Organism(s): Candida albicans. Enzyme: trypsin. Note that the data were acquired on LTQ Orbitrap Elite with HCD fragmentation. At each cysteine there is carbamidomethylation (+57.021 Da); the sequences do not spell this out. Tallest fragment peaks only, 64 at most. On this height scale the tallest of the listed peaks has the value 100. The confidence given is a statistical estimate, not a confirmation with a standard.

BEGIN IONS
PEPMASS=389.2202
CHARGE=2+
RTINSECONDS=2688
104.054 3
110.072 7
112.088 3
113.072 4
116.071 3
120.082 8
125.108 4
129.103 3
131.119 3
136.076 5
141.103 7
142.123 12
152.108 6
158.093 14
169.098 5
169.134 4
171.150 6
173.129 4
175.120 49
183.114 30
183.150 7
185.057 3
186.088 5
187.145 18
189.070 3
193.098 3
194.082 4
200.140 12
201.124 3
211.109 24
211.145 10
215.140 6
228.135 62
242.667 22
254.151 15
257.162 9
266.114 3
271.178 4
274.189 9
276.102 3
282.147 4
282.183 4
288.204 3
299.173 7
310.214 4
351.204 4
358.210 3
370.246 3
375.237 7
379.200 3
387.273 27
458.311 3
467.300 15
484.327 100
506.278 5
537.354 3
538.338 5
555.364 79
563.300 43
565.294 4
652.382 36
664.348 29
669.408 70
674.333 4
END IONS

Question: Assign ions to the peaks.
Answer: [(104.054, "imm. M"), (112.088, "imm. R-NH3"), (158.093, "y1-NH3"), (175.120, "y1"), (187.145, "a2"), (215.140, "b2"), (254.151, "b3-H2O"), (271.178, "y2-NH3"), (276.102, "GMS internal"), (288.204, "y2"), (358.210, "y3-NH3"), (375.237, "y3"), (506.278, "y4"), (563.300, "y5"), (664.348, "y6")]

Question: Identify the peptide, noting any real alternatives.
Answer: LTGMSLR, probability 99%

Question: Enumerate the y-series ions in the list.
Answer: y1, y2, y3, y4, y5 and y6.

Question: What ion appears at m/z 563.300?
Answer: At m/z 563.300: y5, corresponding to the last 5 residues (GMSLR), charge 1+.

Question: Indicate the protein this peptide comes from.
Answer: Glyceraldehyde-3-phosphate dehydrogenase (TDH3, Q5ADM7), residues 227 to 233.